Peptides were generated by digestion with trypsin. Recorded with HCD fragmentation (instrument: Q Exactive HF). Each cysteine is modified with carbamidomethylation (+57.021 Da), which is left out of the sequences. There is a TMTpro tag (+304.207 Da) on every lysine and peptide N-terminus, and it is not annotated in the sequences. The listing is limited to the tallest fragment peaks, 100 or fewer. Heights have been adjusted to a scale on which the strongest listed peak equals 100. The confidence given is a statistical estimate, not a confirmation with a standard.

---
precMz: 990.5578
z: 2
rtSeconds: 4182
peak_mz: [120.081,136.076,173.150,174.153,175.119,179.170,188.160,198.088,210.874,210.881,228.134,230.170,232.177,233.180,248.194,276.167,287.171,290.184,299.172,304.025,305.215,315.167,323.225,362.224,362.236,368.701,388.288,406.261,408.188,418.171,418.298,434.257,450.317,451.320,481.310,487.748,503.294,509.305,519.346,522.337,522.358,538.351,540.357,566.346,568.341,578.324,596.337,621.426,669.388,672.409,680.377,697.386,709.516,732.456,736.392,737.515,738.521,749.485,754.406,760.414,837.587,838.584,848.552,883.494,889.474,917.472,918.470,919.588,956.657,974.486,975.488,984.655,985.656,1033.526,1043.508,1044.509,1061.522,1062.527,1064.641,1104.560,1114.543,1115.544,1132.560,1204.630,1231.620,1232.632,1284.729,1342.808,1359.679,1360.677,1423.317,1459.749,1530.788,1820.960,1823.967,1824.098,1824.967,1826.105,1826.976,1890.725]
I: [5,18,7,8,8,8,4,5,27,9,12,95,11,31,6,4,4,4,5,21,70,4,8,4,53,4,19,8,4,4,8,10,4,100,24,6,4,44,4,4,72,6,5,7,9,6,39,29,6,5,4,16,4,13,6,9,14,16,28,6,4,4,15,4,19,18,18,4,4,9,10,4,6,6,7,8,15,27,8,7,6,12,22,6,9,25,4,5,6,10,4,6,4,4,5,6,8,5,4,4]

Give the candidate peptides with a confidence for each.
GFSTGYGSAVQVAK 0.99

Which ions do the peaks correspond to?
451.320 (y1), 522.358 (y2), 305.215 (cleaved tag), 362.236 (b1), 509.305 (b2), 596.337 (b3), 621.426 (y3), 754.406 (b5), 481.310 (a2), 1132.560 (b9), 889.474 (a6), 918.470 (b6 iso1), 917.472 (b6), 136.076 (immonium Y), 749.485 (y4), 697.386 (b4), 1061.522 (b8), 848.552 (y5), 732.456 (y4-17), 228.134 (int VQ), 975.488 (b7 iso1), 568.341 (a3), 974.486 (b7), 1231.620 (b10), 1044.509 (b8-18 iso1), 1104.560 (a9), 1043.508 (b8-18), 669.388 (a4), 1033.526 (a8), 736.392 (b5-18), 1114.543 (b9-18), 578.324 (b3-18), 1359.679 (b11), 120.081 (immonium F), 299.172 (int AVQ), 919.588 (y6), 315.167 (int GSAV)